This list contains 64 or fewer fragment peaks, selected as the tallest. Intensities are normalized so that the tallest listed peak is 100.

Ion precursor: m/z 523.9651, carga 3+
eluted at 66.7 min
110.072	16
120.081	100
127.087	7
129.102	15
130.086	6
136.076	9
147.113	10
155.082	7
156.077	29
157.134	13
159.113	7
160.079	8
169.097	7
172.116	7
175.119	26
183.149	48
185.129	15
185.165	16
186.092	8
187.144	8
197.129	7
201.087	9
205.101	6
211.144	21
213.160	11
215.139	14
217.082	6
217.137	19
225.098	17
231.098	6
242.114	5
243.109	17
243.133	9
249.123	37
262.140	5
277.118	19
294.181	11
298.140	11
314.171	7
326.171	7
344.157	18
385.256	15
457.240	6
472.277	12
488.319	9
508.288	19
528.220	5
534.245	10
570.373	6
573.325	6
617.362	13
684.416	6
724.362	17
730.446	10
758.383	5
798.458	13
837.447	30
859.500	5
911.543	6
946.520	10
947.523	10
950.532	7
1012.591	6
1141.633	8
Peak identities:
m/z 175.119: y1
m/z 185.129: b2
m/z 385.256: y3
m/z 157.134: a2
m/z 798.458: y7
m/z 1141.633: y10
m/z 1012.591: y9
m/z 570.373: y5
m/z 911.543: y8
m/z 684.416: y6
Proposed sequence: IAMIETLNNGKPIR
Chance of being right: 90%
PTMs: none
Theoretical neutral mass: 1568.8708 Da
Precursor error: +1.7 ppm
Explained intensity: 13%
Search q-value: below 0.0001
Organism: Staphylococcus aureus
Precursor neutral mass: 1568.873 Da
Order not fixed by the main ion series: I1-A2, M3-I4, G10-K11, P12-I13
Further peaks fit a co-eluting peptide: PIITDVYAR/2 at m/z 524.30, with b2 211.144, y4 508.288, y6 724.362, y7 837.447, y8 950.532

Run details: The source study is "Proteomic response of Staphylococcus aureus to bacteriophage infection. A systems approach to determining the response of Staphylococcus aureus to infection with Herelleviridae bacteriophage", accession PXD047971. Sample source (organism): Staphylococcus aureus. Conditions of this sample: strain: SA191REV (sequence type 239); material: cells; medium: LB. The digest was prepared with trypsin. Data were collected on Q Exactive HF.